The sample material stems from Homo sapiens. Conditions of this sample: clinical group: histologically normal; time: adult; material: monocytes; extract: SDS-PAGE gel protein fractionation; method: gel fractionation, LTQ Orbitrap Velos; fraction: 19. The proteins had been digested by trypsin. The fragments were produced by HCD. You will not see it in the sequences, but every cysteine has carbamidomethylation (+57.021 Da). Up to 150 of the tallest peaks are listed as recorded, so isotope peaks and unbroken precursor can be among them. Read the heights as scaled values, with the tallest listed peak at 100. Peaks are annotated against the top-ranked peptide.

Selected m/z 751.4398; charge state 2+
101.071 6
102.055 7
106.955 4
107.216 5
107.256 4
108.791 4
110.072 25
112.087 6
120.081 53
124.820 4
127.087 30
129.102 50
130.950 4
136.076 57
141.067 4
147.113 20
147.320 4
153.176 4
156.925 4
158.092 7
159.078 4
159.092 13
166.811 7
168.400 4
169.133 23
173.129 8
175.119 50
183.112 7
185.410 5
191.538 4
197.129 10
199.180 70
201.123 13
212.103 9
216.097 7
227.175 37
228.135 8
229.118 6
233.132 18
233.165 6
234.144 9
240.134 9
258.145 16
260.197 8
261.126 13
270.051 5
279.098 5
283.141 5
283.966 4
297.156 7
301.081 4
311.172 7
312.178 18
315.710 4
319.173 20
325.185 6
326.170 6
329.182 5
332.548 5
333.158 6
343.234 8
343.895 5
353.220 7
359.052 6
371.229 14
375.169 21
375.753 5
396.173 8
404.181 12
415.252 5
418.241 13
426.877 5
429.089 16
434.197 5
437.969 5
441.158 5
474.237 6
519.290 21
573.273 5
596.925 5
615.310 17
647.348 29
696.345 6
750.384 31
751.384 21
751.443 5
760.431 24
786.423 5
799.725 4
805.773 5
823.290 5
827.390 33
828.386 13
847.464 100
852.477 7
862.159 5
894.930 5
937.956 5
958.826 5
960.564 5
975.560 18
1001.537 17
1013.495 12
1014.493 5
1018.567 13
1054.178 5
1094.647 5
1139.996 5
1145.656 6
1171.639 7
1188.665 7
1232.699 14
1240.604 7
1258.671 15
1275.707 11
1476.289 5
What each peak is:
m/z 101.071: immonium Q
m/z 112.087: immonium R-NH3
m/z 158.092: y1-NH3
m/z 175.119: y1
m/z 199.180: a2
m/z 227.175: b2
m/z 240.134: int(LSG-H2O)
m/z 258.145: int(LSG)
m/z 311.172: int(SLQ-H2O)
m/z 319.173: y3
m/z 329.182: int(SLQ)
m/z 343.234: a4
m/z 353.220: b4-H2O
m/z 371.229: b4
m/z 418.241: y4
m/z 519.290: y5
m/z 647.348: y6
m/z 751.443: prec^2
m/z 760.431: y7
m/z 847.464: y8
m/z 1001.537: y9-NH3
m/z 1018.567: y9
m/z 1171.639: y11-NH3
m/z 1188.665: y11
m/z 1258.671: y12-NH3
m/z 1275.707: y12
Best candidate: ILSGLK[Carbamyl]SLQTVSGR [near certain, 98%]
Mods: carbamylation on K6 | Mass error: +1.8 ppm | Share of listed intensity explained: 37% | Bond coverage: 11 of 13 | Protein's organism: Homo sapiens | Residues the ladder does not order: S12-G13